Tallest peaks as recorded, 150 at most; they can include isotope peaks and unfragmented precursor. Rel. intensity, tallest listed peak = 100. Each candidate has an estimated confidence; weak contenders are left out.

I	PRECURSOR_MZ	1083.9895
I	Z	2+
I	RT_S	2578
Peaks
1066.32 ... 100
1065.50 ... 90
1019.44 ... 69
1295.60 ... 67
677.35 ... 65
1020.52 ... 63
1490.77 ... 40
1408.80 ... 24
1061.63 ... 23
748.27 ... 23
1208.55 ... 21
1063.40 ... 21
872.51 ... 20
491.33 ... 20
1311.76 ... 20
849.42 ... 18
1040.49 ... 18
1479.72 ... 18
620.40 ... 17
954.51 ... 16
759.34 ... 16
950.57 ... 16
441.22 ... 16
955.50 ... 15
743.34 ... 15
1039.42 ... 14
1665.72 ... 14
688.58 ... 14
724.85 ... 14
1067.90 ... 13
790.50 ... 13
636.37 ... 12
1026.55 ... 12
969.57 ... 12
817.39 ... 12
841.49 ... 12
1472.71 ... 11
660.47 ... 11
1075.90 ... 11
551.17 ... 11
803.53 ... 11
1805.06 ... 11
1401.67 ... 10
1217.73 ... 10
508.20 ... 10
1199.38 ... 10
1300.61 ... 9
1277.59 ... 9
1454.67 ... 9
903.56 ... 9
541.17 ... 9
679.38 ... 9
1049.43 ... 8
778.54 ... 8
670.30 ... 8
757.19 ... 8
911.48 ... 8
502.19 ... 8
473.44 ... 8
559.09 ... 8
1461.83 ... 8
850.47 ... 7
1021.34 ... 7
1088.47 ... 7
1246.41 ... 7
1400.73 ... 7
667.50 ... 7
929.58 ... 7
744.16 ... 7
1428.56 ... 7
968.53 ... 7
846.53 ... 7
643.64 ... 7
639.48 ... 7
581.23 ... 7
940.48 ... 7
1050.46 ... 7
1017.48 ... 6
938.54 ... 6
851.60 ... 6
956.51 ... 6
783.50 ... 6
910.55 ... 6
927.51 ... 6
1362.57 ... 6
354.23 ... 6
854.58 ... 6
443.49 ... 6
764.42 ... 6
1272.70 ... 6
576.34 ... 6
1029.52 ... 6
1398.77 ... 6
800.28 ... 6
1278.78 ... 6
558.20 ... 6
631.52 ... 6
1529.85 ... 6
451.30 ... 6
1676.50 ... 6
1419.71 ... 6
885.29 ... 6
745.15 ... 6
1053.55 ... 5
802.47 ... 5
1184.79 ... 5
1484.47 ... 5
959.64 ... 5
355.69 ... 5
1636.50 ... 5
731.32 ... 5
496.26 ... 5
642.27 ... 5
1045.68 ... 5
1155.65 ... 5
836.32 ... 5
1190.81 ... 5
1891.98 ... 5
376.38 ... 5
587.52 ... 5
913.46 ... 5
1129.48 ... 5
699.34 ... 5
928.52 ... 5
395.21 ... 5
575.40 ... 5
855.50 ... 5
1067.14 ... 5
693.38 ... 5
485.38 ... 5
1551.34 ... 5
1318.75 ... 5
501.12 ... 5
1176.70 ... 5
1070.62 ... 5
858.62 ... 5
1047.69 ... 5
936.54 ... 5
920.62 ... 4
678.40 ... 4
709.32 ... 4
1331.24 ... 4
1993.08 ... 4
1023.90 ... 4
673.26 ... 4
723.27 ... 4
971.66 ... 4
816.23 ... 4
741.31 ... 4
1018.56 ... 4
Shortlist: {"AAEETGEALSEETTAGEQSTR": 0.99}
Elemental formula: C85H139N25O41
Calculated monoisotopic mass: 2165.9560 Da
Intensity explained: 29%
Cleavages seen: 13 of 20
Source protein: Guanine nucleotide-binding protein-like 3 (GNL3, Q9BVP2)
Organism: Homo sapiens
Precursor neutral mass: 2165.964 Da
Termini: one end was not made by the enzyme
Residues whose order the peaks leave open: A1-T5, G6-E7, Q18-S19, T20-R21
Assignments: 491.33 (y4), 620.40 (y5), 677.35 (y6), 748.27 (y7), 849.42 (y8), 950.57 (y9), 1208.55 (y11), 1295.60 (y12), 1408.80 (y13), 1479.72 (y14), 1665.72 (y16), 502.19 (b5), 759.34 (b8), 872.51 (b9), 1088.47 (b11), 1419.71 (b14), 1490.77 (b15), 1891.98 (b19), 1277.59 (y12-H2O), 541.17 (b6-H2O), 670.30 (b7-H2O), 741.31 (b8-H2O), 1300.61 (b13-H2O), 1401.67 (b14-H2O), 1472.71 (b15-H2O), 678.40 (y6 13C), 850.47 (y8 13C), 1278.78 (y12-H2O 13C)

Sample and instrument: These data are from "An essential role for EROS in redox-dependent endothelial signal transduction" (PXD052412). Taxon: Homo sapiens. Recorded for this sample: strain: HUVEC; material: cells. Digestion protease: trypsin. Instrument: LTQ Orbitrap Elite (fragmentation by CID). Fragments were measured at unit resolution, so match them within 0.5 m/z.